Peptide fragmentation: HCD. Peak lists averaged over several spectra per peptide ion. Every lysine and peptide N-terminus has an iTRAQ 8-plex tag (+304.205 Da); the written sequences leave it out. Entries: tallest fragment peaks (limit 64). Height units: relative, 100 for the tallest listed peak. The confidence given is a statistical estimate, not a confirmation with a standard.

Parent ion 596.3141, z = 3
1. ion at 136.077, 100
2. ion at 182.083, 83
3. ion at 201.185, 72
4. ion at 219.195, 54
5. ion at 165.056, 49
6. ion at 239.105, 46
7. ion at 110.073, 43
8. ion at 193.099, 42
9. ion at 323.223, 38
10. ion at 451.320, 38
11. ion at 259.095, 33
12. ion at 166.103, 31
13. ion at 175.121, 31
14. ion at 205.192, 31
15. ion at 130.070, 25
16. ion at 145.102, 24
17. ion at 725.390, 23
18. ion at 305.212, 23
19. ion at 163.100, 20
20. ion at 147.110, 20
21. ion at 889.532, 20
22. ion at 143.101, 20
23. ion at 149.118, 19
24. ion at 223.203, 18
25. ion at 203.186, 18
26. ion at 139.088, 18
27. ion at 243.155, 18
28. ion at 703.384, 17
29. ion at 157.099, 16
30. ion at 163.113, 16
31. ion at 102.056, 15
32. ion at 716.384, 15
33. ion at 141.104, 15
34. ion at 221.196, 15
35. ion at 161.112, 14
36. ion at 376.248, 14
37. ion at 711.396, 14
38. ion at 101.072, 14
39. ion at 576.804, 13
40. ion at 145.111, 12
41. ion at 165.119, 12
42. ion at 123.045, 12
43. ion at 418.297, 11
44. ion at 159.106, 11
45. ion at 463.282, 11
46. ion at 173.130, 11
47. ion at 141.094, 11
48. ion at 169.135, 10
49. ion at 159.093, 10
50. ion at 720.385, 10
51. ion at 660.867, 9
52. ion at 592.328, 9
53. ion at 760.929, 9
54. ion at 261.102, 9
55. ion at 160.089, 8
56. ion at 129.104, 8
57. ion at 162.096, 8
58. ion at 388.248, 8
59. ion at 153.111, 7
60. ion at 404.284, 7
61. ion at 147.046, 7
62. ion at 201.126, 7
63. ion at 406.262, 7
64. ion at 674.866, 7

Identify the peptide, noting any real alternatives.
1. TGEQFERPVTVGY: 99%

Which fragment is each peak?
  136.077 imm(Y)
  182.083 y1+
  239.105 y2+
  725.390 b10++
  305.212 cleaved tag
  102.056 imm(E)
  716.384 b10-H2O++
  101.072 imm(Q)
  576.804 b7++
  463.282 b2+
  720.385 b4+
  592.328 b3+
  406.262 b1+
  674.866 b9++

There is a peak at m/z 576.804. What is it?
m/z 576.804: b7++, the first 7 residues (TGEQFER), charge 2+.

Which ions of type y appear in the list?
y1 and y2.

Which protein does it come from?
DNA-directed RNA polymerase subunit beta (rpoB, P0A8V2), residues 1217 to 1229.

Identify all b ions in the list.
b1, b2, b3, b4, b7, b9 and b10.